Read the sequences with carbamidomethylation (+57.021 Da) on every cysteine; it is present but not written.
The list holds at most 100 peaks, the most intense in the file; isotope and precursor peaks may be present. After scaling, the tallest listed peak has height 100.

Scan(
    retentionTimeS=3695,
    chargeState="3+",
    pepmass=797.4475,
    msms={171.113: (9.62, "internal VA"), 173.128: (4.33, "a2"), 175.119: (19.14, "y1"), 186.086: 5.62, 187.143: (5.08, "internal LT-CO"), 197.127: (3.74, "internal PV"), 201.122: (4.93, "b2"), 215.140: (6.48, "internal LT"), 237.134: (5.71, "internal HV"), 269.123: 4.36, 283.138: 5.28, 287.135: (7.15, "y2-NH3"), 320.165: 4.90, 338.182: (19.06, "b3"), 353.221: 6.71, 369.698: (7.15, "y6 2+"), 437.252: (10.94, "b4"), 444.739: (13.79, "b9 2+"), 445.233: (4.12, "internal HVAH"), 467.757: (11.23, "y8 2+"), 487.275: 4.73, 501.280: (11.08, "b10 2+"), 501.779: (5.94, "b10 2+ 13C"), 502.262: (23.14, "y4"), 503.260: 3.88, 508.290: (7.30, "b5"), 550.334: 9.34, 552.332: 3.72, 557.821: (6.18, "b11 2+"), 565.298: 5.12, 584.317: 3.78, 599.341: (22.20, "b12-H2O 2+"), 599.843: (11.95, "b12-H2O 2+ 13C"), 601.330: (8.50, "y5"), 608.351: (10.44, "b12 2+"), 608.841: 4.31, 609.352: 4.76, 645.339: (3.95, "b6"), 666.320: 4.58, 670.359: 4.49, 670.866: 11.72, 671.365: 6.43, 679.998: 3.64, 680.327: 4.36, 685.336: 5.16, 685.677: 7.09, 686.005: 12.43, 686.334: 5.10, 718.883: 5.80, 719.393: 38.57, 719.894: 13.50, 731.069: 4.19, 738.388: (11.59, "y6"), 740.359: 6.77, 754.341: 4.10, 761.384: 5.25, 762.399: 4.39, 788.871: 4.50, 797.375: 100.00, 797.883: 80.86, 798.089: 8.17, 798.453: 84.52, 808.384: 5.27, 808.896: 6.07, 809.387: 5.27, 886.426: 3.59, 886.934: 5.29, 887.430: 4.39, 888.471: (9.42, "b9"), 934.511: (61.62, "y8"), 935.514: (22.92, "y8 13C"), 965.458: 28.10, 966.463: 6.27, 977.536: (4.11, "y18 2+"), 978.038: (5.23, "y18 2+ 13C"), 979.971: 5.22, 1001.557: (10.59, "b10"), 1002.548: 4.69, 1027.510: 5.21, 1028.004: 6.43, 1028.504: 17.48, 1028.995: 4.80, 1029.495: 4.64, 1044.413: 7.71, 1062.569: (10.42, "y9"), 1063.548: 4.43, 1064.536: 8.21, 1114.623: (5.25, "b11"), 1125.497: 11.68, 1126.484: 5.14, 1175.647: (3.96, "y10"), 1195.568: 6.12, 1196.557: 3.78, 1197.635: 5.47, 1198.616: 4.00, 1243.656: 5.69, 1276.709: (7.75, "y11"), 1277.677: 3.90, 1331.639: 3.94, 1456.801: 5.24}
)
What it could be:
#1 SIHVAHTAALLTLQPVHVPTER [99%]
Calculated mass: 2389.3230 Da
Share of listed intensity explained: 37%
Bonds covered: 15 of 21
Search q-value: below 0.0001
Protein: Nucleotidyltransferase (MXAN_2320, Q1D9Y3)
Location: 35-56
Species: Myxococcus xanthus
Stretches of unproven order: S1-I2, T7-A9, P15-V16, P19-E21

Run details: The sample derives from Myxococcus xanthus DK 1622. Sample details: strain: DK1622 derivative. The protease here was trypsin. For these measurements the instrument was Q Exactive.